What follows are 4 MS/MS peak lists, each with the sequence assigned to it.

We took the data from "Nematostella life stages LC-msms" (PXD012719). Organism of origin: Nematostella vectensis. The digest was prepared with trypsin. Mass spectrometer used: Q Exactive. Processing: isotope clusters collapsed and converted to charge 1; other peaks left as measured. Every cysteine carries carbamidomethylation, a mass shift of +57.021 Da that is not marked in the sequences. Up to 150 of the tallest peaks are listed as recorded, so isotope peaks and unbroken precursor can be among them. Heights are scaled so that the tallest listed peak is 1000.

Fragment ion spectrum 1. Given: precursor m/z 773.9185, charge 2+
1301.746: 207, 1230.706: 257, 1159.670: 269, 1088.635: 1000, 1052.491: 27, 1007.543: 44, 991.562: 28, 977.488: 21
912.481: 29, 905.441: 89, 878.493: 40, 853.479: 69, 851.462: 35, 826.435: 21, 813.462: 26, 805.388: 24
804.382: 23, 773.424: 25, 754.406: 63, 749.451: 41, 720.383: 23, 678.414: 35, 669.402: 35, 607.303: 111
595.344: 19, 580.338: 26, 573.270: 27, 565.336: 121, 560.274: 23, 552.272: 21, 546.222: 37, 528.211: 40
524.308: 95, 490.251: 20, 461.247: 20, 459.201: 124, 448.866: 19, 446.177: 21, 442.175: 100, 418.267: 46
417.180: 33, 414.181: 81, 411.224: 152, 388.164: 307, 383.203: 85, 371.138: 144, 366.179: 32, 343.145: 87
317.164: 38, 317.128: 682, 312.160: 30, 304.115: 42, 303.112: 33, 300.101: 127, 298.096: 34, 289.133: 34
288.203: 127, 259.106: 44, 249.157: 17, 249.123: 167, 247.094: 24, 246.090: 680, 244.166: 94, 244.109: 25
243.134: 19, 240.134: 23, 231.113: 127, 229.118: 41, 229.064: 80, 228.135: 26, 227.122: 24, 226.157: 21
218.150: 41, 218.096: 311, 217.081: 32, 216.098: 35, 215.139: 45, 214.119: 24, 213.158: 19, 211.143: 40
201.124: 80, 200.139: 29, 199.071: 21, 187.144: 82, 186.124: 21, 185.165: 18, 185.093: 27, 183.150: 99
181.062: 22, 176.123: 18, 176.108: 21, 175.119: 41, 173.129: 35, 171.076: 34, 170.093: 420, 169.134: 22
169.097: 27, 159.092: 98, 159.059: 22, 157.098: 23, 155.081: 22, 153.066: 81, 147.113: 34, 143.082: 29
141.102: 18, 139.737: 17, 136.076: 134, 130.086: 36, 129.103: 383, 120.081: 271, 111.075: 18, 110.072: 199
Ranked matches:
#1 NMAAAPLEAIFTVAK (prob. 0.99)
Source protein: 26S proteasome non-ATPase regulatory subunit 5 (NEMVEDRAFT_v1g246485, A7SP09)
Precursor neutral mass: 1545.822 Da
What each peak is:
1088.635	y10
317.128	b3
246.090	b2
129.103	y1-H2O
218.096	a2
388.164	b4
120.081	imm F
1159.670	y11
1230.706	y12
1301.746	y13
249.123	int. FT
411.224	int. APLE
371.138	b4-NH3
300.101	b3-NH3
231.113	int. FT-H2O
459.201	b5
565.336	y5
442.175	b5-NH3
183.150	int. PL-CO
524.308	int. PLEAI
229.064	b2-NH3
201.124	y2-NH3
418.267	y4
215.139	int. LE-CO
218.150	y2
749.451	y7
878.493	y8
211.143	int. PL
130.086	y1-NH3
678.414	y6
289.133	a3
147.113	y1
200.139	y2-H2O
143.082	int. AA
169.097	int. AP
580.338	y11^2+
247.094	b2 M+1
214.119	int. AAA
240.134	int. AAP
243.134	int. LE
141.102	int. AP-CO

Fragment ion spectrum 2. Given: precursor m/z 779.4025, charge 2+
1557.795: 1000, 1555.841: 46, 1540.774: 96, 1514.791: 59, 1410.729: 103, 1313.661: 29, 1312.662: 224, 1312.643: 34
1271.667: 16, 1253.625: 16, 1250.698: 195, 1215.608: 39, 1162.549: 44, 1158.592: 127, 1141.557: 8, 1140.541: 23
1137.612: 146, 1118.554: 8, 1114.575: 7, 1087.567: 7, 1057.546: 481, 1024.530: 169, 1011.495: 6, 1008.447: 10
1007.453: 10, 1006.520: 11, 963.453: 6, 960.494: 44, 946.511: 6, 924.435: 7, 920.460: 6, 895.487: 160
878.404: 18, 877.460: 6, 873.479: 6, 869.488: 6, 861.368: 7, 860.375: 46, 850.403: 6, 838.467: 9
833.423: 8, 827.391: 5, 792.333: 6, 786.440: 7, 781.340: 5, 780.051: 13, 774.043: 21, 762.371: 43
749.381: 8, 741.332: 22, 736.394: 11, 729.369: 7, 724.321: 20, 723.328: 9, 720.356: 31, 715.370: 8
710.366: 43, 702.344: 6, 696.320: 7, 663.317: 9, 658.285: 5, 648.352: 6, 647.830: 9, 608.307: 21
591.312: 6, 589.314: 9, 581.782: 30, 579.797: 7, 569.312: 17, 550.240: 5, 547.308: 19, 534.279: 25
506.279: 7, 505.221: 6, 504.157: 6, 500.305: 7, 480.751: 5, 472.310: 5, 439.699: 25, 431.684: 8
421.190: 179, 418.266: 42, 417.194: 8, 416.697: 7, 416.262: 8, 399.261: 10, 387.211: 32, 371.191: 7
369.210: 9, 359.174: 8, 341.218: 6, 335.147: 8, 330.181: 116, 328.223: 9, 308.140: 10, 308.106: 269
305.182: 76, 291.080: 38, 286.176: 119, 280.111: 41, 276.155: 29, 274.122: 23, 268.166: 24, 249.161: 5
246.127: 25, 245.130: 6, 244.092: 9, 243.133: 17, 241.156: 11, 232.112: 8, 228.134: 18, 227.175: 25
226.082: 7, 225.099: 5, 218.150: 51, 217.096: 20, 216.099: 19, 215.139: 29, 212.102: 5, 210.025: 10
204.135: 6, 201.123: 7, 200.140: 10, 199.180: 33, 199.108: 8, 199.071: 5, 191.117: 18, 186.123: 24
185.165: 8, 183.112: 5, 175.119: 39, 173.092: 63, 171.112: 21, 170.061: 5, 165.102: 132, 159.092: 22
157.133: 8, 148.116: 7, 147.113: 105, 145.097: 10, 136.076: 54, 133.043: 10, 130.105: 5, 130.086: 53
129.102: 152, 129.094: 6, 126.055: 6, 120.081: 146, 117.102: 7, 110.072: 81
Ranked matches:
#1 FCLLEGKYEISAK (prob. 0.99)
Source protein: Glutathione S-transferase omega (NEMVEDRAFT_v1g210927, A7SEA2)
Precursor neutral mass: 1556.790 Da
What each peak is:
1557.795	p
308.106	b2
1250.698	y11
421.190	b3
1024.530	y9
895.487	y8
129.102	y1-H2O
1137.612	y10
120.081	imm F
147.113	y1
1410.729	y12
305.182	y3
136.076	imm Y
130.086	y1-NH3
218.150	y2
710.366	y6
418.266	y4
280.111	a2
534.279	b4
1140.541	b9
547.308	y5
569.312	y10^2+
1253.625	b10
1006.520	y9-H2O
133.043	imm C(cam)
200.140	y2-H2O
838.467	y7
663.317	b5
506.279	a4
201.123	y2-NH3
148.116	y1 M+1
1011.495	b8
130.105	y1-H2O M+1

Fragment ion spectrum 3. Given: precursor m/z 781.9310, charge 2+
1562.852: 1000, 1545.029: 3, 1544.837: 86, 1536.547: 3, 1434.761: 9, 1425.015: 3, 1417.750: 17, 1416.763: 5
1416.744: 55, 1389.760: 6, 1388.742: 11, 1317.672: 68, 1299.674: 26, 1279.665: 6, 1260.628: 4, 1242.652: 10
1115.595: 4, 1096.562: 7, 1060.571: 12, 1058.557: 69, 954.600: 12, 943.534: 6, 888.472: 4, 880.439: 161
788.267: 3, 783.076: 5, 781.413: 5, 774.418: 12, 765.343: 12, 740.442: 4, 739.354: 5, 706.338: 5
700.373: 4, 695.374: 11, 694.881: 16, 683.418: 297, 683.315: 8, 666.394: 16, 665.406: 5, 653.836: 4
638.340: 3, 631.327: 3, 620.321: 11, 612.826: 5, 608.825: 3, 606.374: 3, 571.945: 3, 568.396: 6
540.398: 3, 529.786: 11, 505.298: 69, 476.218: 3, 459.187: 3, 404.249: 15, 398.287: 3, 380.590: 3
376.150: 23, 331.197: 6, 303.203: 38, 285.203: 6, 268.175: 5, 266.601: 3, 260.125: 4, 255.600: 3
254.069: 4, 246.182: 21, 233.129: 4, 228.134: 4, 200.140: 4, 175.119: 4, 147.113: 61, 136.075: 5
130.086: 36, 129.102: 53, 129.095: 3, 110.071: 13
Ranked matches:
#1 KRLGLDPYDTTGVK (prob. 0.99)
Source protein: Uncharacterized protein (NEMVEDRAFT_v1g208016, A7S7J3)
Precursor neutral mass: 1561.847 Da
What each peak is:
1562.852	p
683.418	b6
880.439	y8
505.298	y5
1058.557	b9
1317.672	b12
147.113	y1
1416.744	b13
129.102	y1-H2O
303.203	y3
130.086	y1-NH3
1299.674	b12-H2O
376.150	int. DPY
246.182	y2
1417.750	b13 M+1
666.394	b6-NH3
404.249	y4
1388.742	a13
529.786	b9^2+
620.321	y6
1242.652	b11-H2O
1434.761	y13
285.203	b2
568.396	b5
943.534	b8
268.175	b2-NH3
136.075	imm Y
665.406	b6-H2O
1260.628	y12-H2O
260.125	int. TTG
700.373	b13-NH3^2+
540.398	a5
398.287	b3
631.327	y12-NH3^2+

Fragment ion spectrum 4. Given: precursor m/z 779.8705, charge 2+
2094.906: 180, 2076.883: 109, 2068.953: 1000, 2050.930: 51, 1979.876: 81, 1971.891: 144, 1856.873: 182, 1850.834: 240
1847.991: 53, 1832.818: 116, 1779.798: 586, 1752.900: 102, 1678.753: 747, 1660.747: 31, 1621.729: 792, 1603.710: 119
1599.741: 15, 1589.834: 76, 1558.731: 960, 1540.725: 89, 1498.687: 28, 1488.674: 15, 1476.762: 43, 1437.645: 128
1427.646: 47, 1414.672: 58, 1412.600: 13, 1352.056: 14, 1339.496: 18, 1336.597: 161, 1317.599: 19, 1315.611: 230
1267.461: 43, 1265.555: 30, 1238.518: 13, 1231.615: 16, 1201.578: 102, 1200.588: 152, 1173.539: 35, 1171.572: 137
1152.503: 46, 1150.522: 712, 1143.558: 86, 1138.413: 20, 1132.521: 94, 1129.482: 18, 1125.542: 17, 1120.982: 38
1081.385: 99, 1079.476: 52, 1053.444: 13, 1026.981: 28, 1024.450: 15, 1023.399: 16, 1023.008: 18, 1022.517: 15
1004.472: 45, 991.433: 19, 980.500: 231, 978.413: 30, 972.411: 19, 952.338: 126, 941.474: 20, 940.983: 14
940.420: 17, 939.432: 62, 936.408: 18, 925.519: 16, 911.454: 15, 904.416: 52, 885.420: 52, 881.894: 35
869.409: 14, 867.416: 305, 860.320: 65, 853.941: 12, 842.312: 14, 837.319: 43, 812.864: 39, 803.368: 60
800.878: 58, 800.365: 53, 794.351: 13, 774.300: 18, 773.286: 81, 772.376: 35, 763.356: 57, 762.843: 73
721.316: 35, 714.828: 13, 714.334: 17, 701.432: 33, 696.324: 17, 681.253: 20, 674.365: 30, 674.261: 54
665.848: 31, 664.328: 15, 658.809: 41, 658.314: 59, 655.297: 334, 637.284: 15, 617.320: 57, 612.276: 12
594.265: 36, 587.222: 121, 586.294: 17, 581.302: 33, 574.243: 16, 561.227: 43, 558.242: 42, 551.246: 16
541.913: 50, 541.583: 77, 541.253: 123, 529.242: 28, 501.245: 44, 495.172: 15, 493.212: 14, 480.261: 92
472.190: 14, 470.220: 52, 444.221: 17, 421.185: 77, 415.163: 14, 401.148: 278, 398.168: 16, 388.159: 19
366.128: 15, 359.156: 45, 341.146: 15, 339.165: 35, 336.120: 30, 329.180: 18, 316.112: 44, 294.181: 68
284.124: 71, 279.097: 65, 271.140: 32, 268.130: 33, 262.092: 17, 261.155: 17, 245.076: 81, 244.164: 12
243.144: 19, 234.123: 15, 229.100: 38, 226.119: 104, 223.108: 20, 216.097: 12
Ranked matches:
#1 GSVDGYISYHWFK (prob. 0.90)
Source protein: Neuroglian (NEMVEDRAFT_v1g240518, A7RT95)
Precursor neutral mass: 1557.726 Da
What each peak is:
1558.731	p
867.416	y6
980.500	y7
1315.611	y10
1200.588	y9
226.119	b3-H2O
480.261	y3
1143.558	y8
294.181	y2
658.314	y10^2+
1414.672	y11
617.320	y4
763.356	y5-NH3
1079.476	b10
359.156	b4
561.227	b6-H2O
658.809	y10^2+ M+1
1265.555	b11
1125.542	y8-H2O
398.168	b5-H2O
341.146	b4-H2O